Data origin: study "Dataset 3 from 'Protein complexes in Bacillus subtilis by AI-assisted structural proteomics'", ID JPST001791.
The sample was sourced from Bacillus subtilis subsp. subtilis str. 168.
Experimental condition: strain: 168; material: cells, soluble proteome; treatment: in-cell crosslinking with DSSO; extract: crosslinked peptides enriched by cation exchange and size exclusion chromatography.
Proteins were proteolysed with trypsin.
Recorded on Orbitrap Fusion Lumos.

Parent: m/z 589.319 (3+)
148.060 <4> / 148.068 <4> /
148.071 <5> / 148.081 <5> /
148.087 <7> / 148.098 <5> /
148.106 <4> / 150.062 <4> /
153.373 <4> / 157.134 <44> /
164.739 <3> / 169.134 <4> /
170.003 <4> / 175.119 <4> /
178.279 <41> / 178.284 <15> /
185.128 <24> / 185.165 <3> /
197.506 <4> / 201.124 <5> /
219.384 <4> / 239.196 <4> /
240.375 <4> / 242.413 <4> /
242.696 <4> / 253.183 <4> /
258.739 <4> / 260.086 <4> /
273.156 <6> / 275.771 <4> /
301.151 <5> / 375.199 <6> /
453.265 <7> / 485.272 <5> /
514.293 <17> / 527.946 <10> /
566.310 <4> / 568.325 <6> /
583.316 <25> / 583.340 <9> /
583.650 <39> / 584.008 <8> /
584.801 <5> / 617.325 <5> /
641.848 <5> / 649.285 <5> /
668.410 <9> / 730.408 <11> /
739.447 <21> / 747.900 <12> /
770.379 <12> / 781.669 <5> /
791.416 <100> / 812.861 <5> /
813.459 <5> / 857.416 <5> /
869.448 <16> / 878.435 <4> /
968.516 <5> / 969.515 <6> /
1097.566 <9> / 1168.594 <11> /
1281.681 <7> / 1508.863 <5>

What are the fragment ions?
mz,ion
157.13,a2
185.13,b2
201.12,int. LS
260.09,int. SDG
301.15,int. SGGV
485.27,b6
527.95,y16(3+)
568.33,y5
583.32,p-H2O(3+)
583.65,p-NH3(3+)
584.80,y11(2+)
747.90,y15(2+)
770.38,y7
791.42,y16(2+)
869.45,y8
968.52,y9
969.52,y9 13C
1097.57,y10
1168.59,y11
1281.68,y12

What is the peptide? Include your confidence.
ALSGGVIAEVVSDGNHLK (99%)